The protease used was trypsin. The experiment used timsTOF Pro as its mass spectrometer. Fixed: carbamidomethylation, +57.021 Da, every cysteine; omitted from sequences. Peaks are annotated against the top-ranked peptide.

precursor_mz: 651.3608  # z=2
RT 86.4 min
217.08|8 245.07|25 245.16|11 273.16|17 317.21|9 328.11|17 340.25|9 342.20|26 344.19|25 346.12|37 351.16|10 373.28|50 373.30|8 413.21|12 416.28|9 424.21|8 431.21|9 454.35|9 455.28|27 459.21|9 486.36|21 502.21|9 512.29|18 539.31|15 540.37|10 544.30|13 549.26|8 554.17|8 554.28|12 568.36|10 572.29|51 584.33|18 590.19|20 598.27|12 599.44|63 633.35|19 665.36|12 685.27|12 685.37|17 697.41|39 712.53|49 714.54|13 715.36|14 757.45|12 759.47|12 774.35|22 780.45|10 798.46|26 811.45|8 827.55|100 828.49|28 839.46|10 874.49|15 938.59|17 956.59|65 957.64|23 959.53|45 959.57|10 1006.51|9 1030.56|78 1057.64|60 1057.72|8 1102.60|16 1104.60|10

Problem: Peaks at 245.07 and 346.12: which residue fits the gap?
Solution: The gap is 101.05, which matches threonine (T), residue mass 101.05.

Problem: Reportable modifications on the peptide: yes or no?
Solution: No, nothing to report.

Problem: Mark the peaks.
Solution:
a2	217.08
b2	245.07
b3-H2O	328.11
int(DII)	342.20
b3	346.12
y3	373.28
int(DIIL)	455.28
int(TEDI)	459.21
y4	486.36
b5	590.19
y5	599.44
b6-H2O	685.27
y6	712.53
y7	827.55
y8-H2O	938.59
y8	956.59
y9	1057.64

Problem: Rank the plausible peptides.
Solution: DETEDIILLLK
Match probability: 99%